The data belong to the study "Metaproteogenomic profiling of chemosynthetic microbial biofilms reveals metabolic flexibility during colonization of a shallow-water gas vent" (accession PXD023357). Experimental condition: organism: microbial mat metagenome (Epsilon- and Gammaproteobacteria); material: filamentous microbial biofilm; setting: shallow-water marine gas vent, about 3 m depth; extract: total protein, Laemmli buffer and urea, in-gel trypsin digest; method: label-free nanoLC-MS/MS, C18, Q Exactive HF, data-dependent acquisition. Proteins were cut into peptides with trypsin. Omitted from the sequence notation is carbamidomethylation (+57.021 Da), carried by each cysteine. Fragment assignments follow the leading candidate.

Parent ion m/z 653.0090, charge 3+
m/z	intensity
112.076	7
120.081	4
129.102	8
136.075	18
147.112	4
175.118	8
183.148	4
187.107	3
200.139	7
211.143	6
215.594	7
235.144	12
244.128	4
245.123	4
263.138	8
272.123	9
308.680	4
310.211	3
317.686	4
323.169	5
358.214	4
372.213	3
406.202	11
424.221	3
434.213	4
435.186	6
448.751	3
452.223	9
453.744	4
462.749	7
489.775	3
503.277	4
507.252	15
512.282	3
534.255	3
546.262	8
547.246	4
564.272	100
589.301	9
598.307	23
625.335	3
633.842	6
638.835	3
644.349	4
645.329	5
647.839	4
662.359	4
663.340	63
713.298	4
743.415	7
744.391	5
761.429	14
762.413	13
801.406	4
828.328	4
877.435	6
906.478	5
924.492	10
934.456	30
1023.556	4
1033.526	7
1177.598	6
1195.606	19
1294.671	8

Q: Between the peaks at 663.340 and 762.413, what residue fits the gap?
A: The two peaks differ by 99.073; this matches valine (V), residue mass 99.068.

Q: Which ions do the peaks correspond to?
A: 175.12: y1 +R | 406.20: y4 +GSS | 507.25: y5 +T | 564.27: y6 +G | 663.34: y7 +V | 762.41: y8 +V | 877.44: y9 +D | 934.46: y10 +G | 1033.53: y11 +V | 452.22: b4 | 662.36: b6 +PL | 761.43: b7 +V | 924.49: b8 +Y | 462.75: b8 2+ | 1023.56: b9 +V | 512.28: b9 2+ | 1195.61: b11 +GD | 598.31: b11 2+ | 1294.67: b12 +V | 647.84: b12 2+ | 245.12: y2-NH3 | 546.26: y6-H2O | 547.25: y6-NH3 | 434.21: b4-H2O | 644.35: b6-H2O | 645.33: b6-NH3 | 323.17: b6-NH3 2+ | 743.42: b7-H2O | 372.21: b7-H2O 2+ | 906.48: b8-H2O | 453.74: b8-H2O 2+ | 503.28: b9-H2O 2+ | 1177.60: b11-H2O | 589.30: b11-H2O 2+ | 638.84: b12-H2O 2+ | 183.15: int. PL-CO | 211.14: int. PL | 235.14: int. VY-CO | 263.14: int. VY | 272.12: int. VGD | 310.21: int. PLV | 435.19: int. YVGD | 136.08: immonium Y

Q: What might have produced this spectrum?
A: EKGHPLVYVGDVVGTGSSR (0.99)

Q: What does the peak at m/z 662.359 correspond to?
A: m/z 662.359 is due to b6, that is, the first 6 residues (EKGHPL), charge 1+.